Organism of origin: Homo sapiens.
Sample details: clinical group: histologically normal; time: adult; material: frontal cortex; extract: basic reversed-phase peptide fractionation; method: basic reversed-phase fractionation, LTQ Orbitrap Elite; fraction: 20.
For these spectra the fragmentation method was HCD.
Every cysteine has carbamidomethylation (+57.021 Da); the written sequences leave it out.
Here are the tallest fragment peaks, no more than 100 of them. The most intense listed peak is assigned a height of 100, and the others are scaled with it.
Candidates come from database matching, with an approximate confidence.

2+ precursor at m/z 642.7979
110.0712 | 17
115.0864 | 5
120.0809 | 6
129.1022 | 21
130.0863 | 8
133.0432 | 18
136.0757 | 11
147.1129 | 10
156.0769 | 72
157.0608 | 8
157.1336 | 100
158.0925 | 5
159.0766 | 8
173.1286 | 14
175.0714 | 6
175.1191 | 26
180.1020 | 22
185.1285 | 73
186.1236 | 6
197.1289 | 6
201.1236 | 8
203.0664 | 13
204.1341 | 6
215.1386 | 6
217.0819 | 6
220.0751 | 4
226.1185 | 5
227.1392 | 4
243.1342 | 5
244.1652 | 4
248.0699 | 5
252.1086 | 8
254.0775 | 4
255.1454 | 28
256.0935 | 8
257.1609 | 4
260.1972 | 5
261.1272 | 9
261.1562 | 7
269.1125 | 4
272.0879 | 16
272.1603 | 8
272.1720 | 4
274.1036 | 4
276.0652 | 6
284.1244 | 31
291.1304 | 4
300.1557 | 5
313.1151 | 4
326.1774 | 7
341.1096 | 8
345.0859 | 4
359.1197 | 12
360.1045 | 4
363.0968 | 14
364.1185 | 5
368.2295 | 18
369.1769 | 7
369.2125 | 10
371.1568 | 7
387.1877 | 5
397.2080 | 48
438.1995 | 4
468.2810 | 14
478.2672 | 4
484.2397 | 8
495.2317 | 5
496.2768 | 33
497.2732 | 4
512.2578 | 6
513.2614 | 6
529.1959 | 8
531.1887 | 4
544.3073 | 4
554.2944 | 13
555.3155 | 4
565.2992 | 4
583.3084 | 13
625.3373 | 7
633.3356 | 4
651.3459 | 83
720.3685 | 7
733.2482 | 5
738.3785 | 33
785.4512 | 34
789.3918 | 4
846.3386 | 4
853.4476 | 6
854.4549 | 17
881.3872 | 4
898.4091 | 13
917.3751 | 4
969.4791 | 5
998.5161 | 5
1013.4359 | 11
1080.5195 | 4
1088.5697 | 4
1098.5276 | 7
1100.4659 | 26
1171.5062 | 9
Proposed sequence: LASDCSPGELVH
Confidence in the match: near certain, 99%
Chemical formula: C53H85N15O20S
Precursor mass error: -0.3 ppm
Share of listed intensity explained: 62%
Backbone bonds with an ion: 11 of 11
From protein: Adenylate cyclase type 2 (ADCY2, Q08462)
Protein positions: 302-313
Species: Homo sapiens
Labelled peaks:
* 110.07 = H immonium
* 133.04 = C(cam) immonium
* 156.08 = y1
* 157.13 = a2
* 159.08 = internal AS
* 175.07 = internal SD-CO
* 185.13 = b2
* 203.07 = internal SD
* 215.14 = internal EL-CO
* 220.08 = internal CS-CO
* 243.13 = internal EL
* 244.17 = a3
* 248.07 = internal CS
* 255.15 = y2
* 256.09 = internal ASD-H2O
* 272.16 = b3
* 274.10 = internal ASD
* 276.07 = internal DC
* 284.12 = internal PGE
* 300.16 = internal GEL
* 326.18 = y6++
* 345.09 = internal SDC-H2O
* 363.10 = internal SDC
* 368.23 = y3
* 369.18 = b4-H2O
* 371.16 = internal SPGE
* 387.19 = b4
* 397.21 = internal PGEL
* 496.28 = internal PGELV
* 497.27 = y4
* 554.29 = y5
* 633.34 = y6-H2O
* 651.35 = y6
* 720.37 = y7-H2O
* 738.38 = y7
* 898.41 = y8
* 917.38 = b9
* 1013.44 = y9
* 1100.47 = y10
* 1171.51 = y11